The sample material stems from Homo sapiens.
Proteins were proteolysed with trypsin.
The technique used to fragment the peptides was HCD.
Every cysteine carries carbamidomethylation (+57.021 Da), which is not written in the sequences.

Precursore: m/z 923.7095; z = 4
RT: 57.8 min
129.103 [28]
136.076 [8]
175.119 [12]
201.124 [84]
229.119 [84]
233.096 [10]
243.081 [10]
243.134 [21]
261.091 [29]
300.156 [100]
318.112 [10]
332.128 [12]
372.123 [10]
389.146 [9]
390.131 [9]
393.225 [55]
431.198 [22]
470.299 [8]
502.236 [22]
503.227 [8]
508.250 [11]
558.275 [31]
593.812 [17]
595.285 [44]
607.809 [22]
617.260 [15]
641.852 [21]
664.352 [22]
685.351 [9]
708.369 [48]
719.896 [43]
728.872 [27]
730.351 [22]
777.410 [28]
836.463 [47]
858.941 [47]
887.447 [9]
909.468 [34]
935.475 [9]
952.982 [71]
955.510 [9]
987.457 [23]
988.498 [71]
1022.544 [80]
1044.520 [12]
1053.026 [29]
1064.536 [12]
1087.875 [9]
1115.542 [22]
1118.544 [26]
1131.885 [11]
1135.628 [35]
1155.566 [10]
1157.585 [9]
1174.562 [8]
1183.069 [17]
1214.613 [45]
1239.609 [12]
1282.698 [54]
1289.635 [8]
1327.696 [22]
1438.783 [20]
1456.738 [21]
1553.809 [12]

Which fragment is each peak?
175.119 -> y1; 393.225 -> y3; 508.250 -> y4; 595.285 -> y5; 708.369 -> y6; 836.463 -> y7; 1022.544 -> y8; 1135.628 -> y9; 1282.698 -> y10; 641.852 -> y10^2; 1438.783 -> y12; 719.896 -> y12^2; 1553.809 -> y13; 777.410 -> y13^2; 858.941 -> y14^2; 909.468 -> y15^2; 952.982 -> y16^2; 988.498 -> y17^2; 1053.026 -> y18^2; 1118.544 -> y19^2; 1183.069 -> y20^2; 1239.609 -> y21^2; 1087.875 -> y28^3; 229.119 -> b2; 300.156 -> b3; 431.198 -> b4; 502.236 -> b5; 617.260 -> b6; 730.351 -> b7; 987.457 -> b9; 1115.542 -> b10; 558.275 -> b10^2; 1214.613 -> b11; 607.809 -> b11^2; 1327.696 -> b12; 664.352 -> b12^2; 1456.738 -> b13; 728.872 -> b13^2; 1174.562 -> y20-NH3^2; 201.124 -> a2; 233.096 -> int. EM-CO; 243.081 -> int. EM-H2O; 243.134 -> int. LE; 261.091 -> int. EM; 318.112 -> int. MAD; 332.128 -> int. MEA; 372.123 -> int. EME-H2O; 390.131 -> int. EME; 470.299 -> int. KVLE; 136.076 -> imm Y

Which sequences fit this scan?
* DLAMADLEQKVLEMEASTYDGVFIWKISDFAR (99%)

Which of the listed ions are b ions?
b2, b3, b4, b5, b6, b7, b9, b10, b11, b12 and b13.

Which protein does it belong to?
TNF receptor-associated factor 2 (TRAF2, Q12933), residues 332 to 363.